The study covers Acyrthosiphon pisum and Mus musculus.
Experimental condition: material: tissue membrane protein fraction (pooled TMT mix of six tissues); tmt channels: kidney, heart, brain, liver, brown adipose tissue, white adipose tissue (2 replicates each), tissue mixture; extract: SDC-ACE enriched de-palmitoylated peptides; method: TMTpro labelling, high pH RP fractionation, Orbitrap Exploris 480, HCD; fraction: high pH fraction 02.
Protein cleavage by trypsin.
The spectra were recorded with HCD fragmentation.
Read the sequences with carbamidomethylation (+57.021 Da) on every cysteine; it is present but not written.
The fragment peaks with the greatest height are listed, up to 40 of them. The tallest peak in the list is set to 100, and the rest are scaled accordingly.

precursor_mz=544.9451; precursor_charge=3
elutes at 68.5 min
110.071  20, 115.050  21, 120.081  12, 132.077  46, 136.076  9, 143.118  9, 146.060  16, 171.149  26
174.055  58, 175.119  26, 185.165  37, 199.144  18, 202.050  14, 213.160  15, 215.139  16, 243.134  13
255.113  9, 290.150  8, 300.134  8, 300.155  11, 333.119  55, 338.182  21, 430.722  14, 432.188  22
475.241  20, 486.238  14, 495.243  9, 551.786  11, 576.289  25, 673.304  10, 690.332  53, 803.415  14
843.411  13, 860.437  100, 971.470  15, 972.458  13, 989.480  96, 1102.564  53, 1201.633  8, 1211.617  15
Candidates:
- NW[+31.9898]VVLEGLNTHYR (90%)
Elemental formula: C73H109N21O22; Theoretical neutral mass: 1631.8056 Da; Organism: Mus musculus; Measured neutral mass: 1631.813 Da; Stretches of unproven order: N1-W2
Fragment annotation: 860.437 y7; 989.480 y8; 333.119 b2; 690.332 y5; 1102.564 y9; 185.165 int(VL-CO); 171.149 int(VV-CO); 175.119 y1; 576.289 y4; 432.188 b3; 338.182 y2; 110.071 H immonium; 475.241 y3; 199.144 int(VV); 215.139 int(LE-CO); 213.160 int(VL); 971.470 y8-H2O; 486.238 y8-H2O^2; 803.415 y6; 430.722 y7^2; 243.134 int(LE); 972.458 y8-NH3; 843.411 y7-NH3; 300.155 int(LEG); 551.786 y9^2; 673.304 y5-NH3; 136.076 Y immonium; 495.243 y8^2; 1201.633 y10